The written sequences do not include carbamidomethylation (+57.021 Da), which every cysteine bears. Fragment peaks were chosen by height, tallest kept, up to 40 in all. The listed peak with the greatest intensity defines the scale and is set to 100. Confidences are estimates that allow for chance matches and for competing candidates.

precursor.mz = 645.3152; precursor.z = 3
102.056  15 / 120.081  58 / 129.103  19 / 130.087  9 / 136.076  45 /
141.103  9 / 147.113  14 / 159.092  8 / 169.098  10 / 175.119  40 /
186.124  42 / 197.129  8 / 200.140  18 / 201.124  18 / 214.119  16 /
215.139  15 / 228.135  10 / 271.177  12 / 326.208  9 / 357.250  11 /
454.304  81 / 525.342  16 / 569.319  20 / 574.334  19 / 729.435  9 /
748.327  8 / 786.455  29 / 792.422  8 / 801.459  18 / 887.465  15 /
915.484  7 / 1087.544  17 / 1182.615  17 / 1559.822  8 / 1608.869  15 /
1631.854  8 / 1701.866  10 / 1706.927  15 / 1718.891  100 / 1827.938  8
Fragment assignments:
102.06 imm E
120.08 imm F
129.10 y1-H2O+
130.09 y1-NH3+
136.08 imm Y
147.11 y1+
357.25 y3+
454.30 y4+
525.34 y5+
729.44 y7+
748.33 b7+
786.46 y8+
1087.54 y11+
Peptide candidates: {"YGQDAVNVGDEGGFAPPIK": 0.99}
Elemental formula: C86H128N22O29 | Explained intensity: 41% | Bonds covered: 8 of 18 | Taxon: Trypanosoma brucei | Observed mass: 1932.924 Da | Order not shown by the fragments: Y1-N7, G9-E11, G13-F14, P17-I18

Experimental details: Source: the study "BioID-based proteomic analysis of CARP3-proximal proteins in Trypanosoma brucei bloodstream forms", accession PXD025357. Taxonomy: Trypanosoma brucei. Sample conditions: material: cells; time: bloodstream form. Protease for the digest: trypsin. The mass spectrometer was Q Exactive. The software merged each recognised isotope cluster into one peak at charge 1.